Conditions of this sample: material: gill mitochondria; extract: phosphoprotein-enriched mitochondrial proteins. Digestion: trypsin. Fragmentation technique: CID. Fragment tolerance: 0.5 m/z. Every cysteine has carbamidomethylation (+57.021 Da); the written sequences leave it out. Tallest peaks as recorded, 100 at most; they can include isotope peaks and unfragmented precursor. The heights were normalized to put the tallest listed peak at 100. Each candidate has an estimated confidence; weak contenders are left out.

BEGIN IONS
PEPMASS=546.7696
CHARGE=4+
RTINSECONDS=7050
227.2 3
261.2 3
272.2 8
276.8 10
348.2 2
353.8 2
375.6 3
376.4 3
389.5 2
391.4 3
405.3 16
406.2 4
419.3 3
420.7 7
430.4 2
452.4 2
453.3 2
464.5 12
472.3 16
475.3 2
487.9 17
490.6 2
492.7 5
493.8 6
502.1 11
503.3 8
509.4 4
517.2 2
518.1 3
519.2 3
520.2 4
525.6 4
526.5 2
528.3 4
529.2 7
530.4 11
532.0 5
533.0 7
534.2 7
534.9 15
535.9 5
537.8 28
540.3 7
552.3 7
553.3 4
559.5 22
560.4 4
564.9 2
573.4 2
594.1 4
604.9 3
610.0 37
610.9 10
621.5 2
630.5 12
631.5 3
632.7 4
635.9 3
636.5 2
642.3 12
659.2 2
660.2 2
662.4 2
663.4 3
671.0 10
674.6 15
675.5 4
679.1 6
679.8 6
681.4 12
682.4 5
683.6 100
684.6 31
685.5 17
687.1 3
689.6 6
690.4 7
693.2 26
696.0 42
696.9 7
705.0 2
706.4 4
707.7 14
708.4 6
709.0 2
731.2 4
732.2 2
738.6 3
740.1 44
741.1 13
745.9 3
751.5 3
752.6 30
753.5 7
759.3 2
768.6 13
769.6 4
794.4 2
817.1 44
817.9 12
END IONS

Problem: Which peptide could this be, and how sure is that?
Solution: MENVGHLVHLEMLEFGSNK (99%)

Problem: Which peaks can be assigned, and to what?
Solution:
m/z 276.8: y5^2+
m/z 348.2: y3
m/z 405.3: y4
m/z 406.2: y4 M+1
m/z 464.5: b12^3+
m/z 502.1: b13^3+
m/z 630.5: b11^2+
m/z 642.3: y17^3+ or b17^3+
m/z 681.4: y6
m/z 682.4: y6 M+1
m/z 696.0: b12^2+
m/z 752.6: b13^2+
m/z 794.4: y7
m/z 817.1: b14^2+